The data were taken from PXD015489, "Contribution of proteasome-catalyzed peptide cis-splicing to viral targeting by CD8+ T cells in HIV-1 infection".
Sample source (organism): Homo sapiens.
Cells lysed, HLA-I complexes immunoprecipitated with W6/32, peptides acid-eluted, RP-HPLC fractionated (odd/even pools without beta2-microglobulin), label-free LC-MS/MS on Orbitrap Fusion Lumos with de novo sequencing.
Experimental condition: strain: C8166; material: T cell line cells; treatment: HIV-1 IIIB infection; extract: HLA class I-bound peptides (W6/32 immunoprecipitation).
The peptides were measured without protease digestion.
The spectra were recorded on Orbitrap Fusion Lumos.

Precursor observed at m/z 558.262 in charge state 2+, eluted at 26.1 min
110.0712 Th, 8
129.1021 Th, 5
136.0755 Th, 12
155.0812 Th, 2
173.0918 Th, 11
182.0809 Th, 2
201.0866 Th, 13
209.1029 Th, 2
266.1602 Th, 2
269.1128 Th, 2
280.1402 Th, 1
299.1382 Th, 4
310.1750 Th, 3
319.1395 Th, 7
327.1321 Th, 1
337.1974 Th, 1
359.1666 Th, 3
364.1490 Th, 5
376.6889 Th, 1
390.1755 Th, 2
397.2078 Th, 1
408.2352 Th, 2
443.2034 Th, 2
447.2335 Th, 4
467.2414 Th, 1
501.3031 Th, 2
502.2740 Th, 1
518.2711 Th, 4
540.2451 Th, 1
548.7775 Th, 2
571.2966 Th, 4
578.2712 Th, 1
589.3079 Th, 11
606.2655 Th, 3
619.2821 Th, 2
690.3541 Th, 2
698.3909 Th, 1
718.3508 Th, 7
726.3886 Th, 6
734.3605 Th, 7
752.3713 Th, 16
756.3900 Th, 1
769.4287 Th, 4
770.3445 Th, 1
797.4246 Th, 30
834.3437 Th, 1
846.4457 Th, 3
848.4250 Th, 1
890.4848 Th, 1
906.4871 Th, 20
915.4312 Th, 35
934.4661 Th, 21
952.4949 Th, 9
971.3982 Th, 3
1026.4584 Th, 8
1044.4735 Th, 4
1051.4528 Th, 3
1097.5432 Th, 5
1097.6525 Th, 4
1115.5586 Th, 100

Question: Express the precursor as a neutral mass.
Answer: The value is 1114.509 Da, the product of (m/z − 1.00728) and 2.

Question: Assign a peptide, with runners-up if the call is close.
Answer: AEYYAAHKY
Estimated probability: 0.99

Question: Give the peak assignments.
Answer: imm. H = 110.07, imm. Y = 136.08, a2 = 173.09, y1 = 182.08, b2 = 201.09, internal-AAH = 280.14, y2 = 310.18, internal-AHK = 337.20, b3 = 364.15, y6++ = 376.69, internal-AAHK = 408.24, internal-YAAH = 443.20, y3 = 447.23, y4 = 518.27, y5 = 589.31, y6 = 752.37, y7 = 915.43, y8-H2O = 1026.46, y8 = 1044.47

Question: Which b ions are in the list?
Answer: b2 and b3.